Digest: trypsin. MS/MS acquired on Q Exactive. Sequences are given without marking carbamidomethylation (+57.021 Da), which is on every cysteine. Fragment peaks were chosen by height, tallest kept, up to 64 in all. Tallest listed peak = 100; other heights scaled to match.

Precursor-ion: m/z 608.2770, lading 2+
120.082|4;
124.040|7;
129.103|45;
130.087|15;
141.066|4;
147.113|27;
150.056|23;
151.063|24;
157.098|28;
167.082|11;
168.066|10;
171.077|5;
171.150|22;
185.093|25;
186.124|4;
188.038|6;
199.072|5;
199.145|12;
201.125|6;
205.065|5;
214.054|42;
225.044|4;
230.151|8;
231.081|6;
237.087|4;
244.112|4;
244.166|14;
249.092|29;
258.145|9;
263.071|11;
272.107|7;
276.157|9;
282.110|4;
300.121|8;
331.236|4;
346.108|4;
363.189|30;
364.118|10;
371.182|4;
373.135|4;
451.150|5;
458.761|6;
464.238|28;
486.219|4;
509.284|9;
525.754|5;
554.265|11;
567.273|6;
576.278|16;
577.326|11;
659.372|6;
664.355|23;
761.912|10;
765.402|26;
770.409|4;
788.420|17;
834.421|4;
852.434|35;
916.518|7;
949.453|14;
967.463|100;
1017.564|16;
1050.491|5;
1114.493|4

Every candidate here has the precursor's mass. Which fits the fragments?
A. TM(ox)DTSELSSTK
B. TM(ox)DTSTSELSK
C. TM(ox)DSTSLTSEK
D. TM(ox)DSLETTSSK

Answer: C
Matched b and y ions per candidate: 7 for A, 7 for B, 13 for C and 8 for D.

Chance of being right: 99%
Ions assigned: y(1)-H2O = 129.10, y(1)-NH3 = 130.09, y(1) = 147.11, b(2)-CH4SO = 185.09, int. SL = 201.13, b(2)-H2O = 231.08, b(2) = 249.09, y(2)-H2O = 258.15, int. M(ox)D = 263.07, y(2) = 276.16, b(3)-CH4SO = 300.12, b(3)-H2O = 346.11, y(3) = 363.19, b(3) = 364.12, b(4) = 451.15, y(4) = 464.24, parent-CH4SO++ = 576.28, y(5) = 577.33, y(6) = 664.36, y(7) = 765.40, y(8)-H2O = 834.42, y(8) = 852.43, y(9)-H2O = 949.45, y(9) = 967.46, y(10) = 1114.49